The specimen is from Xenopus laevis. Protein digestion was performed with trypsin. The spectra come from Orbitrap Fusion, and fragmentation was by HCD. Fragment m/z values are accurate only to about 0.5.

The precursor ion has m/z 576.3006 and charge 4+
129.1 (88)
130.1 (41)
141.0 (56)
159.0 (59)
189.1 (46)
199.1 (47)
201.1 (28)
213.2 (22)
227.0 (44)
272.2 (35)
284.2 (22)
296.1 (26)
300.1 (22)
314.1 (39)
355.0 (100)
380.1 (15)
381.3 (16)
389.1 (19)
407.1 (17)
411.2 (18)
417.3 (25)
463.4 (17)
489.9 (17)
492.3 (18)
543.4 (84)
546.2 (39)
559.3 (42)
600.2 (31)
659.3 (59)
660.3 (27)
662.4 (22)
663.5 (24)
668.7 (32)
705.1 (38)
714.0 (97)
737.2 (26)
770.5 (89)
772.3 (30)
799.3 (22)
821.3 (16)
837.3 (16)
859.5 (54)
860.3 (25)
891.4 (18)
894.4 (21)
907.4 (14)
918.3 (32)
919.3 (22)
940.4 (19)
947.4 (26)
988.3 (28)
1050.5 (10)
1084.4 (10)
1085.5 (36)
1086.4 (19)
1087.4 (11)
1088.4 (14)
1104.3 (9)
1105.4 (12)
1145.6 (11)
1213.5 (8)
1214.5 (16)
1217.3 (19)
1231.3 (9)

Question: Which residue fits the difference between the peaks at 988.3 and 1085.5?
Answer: It works out to 97.2, which fits proline (P) (residue mass 97.1).

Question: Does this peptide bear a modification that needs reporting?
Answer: The answer is no.

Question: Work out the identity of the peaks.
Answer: y1-H2O+ = 129.1 | y10++ = 543.4 | y6+ = 659.3 | imm W = 159.0 | y8+ = 859.5 | y5+ = 546.2 | y10+ = 1085.5 | a2+ = 272.2 | b10-H2O++ = 600.2 | y7+ or y14++ = 772.3 | y9+ = 988.3 | y6+ M+1 = 660.3 | y8+ M+1 = 860.3 | y4+ = 417.3 | b2+ = 300.1 | y16++ = 894.4 | y10+ M+1 = 1086.4 | y11+ = 1214.5 | b6++ = 380.1 | b9+ = 1088.4

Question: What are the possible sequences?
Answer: IWSEDKDITEPESILEAAKK
P(correct): 99%
Alternatives: nothing close